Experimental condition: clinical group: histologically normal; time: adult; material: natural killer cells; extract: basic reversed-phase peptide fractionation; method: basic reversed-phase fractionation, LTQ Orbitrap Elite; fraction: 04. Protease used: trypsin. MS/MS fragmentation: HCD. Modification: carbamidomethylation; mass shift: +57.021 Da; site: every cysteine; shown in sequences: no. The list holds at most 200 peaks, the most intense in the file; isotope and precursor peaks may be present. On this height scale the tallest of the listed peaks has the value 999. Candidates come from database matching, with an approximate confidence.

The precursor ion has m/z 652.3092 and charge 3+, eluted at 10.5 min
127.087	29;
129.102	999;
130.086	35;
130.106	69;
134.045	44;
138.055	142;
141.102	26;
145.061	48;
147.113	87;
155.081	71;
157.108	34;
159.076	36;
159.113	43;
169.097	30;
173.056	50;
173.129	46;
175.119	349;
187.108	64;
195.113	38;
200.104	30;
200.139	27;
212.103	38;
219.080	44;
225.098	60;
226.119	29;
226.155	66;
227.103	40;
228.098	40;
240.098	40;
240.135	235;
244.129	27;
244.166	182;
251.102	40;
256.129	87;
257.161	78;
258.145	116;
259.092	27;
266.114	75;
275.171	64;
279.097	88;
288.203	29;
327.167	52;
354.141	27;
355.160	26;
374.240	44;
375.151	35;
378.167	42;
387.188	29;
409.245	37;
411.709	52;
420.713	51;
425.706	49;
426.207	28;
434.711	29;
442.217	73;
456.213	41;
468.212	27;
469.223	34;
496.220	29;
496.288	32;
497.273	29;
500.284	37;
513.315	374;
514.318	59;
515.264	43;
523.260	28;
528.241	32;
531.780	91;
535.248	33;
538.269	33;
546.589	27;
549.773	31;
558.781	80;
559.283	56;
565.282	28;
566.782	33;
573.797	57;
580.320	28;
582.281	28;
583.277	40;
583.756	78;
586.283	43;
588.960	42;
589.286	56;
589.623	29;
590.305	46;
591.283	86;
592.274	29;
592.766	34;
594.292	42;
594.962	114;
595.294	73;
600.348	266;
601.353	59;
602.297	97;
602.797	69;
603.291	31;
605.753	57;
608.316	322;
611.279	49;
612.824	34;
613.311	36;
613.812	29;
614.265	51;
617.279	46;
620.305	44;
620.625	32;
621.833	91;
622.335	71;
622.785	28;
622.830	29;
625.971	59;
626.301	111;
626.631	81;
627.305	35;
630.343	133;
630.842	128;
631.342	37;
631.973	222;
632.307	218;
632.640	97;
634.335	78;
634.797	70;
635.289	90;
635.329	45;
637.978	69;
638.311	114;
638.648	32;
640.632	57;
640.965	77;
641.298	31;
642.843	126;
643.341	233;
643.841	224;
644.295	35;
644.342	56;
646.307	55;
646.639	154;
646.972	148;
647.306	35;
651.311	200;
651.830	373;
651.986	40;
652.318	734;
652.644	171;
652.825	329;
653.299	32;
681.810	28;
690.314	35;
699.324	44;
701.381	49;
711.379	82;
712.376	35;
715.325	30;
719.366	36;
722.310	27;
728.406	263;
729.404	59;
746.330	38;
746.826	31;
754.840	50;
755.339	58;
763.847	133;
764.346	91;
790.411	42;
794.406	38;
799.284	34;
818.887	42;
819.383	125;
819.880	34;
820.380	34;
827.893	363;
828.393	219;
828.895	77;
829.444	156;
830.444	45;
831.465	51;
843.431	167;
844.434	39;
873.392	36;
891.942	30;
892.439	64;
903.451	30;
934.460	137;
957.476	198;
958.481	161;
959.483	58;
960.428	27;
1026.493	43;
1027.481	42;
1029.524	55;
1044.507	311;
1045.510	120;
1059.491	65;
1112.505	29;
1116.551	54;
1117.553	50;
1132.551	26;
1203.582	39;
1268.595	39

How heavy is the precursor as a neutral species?
With 1.00728 as the proton mass, (m/z − 1.00728) × 3 = 1953.906 Da.

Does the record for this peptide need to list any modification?
Yes (carbamylation on the N-terminus).

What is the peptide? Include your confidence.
{"[+43.0058]-EKKEESHSNDQSPQIR": "very high"}

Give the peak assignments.
145.061 a1
157.108 y1-H2O
173.056 b1
175.119 y1
257.161 y4^2
288.203 y2
354.141 internal ESH
387.188 internal KEE
456.213 b7^2
496.288 y4-NH3
513.315 y4
514.318 y4 iso1
582.281 y10-H2O^2
591.283 y10^2
594.962 y15^3
595.294 y15^3 iso1
600.348 y5
601.353 y5 iso1
605.753 b10-NH3^2
614.265 b10^2
634.797 y11^2
646.307 prec-H2O^3
646.639 prec-NH3^3
646.972 prec-NH3^3 iso1
647.306 prec-NH3^3 iso2
690.314 y12-H2O^2
699.324 y12^2
711.379 y6-NH3
712.376 y6-NH3 iso1
728.406 y6
729.404 y6 iso1
754.840 y13-H2O^2
755.339 y13-NH3^2
763.847 y13^2
764.346 y13^2 iso1
818.887 y14-H2O^2
819.383 y14-NH3^2
819.880 y14-NH3^2 iso1
820.380 y14-NH3^2 iso2
827.893 y14^2
828.393 y14^2 iso1
828.895 y14^2 iso2
843.431 y7
844.434 y7 iso1
891.942 y15^2
892.439 y15^2 iso1
957.476 y8
958.481 y8 iso1
959.483 y8 iso2
1026.493 y9-H2O
1027.481 y9-NH3
1044.507 y9
1045.510 y9 iso1
1112.505 b9
1268.595 y11